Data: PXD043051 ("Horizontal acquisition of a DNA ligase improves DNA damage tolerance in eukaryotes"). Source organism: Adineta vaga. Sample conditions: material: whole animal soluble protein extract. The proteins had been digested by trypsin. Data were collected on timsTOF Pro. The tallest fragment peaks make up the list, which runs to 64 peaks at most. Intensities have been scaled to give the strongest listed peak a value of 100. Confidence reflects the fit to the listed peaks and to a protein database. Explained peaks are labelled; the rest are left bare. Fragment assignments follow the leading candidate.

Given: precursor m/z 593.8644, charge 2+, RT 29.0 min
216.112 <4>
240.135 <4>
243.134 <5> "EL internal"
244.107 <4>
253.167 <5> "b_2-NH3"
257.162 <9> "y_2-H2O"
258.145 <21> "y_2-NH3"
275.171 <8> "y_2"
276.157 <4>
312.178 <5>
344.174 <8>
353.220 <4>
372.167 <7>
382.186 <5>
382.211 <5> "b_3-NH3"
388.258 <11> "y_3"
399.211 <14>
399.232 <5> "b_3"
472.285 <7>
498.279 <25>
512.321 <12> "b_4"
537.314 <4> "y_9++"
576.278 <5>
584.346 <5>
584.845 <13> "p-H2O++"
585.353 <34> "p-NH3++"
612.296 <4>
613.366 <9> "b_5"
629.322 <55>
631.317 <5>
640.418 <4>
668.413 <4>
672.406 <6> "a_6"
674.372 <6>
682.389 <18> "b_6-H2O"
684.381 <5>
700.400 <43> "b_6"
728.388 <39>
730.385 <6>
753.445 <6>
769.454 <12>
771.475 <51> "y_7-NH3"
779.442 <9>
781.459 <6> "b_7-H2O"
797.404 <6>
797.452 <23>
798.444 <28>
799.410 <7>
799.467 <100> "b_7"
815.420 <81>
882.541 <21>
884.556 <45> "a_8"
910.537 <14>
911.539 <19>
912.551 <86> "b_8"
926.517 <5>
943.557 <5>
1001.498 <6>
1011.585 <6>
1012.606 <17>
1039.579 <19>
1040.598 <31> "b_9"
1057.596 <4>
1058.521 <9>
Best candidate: IRELTSVIQK
Reliability: secure
Elemental formula: C52H95N15O16 | Mass error: +5.2 ppm | Intensity explained: 50% | Observed mass: 1185.714 Da | Order not shown by the fragments: R2-E3
Probable co-eluting peptide: GAGWSVMVSHR/2 at m/z 593.79, with y_2 312.178, b_4 372.167, y_3 399.211, y_4 498.279, y_5 629.322, y_6 728.388, y_7 815.420, y_8 1001.498, y_9 1058.521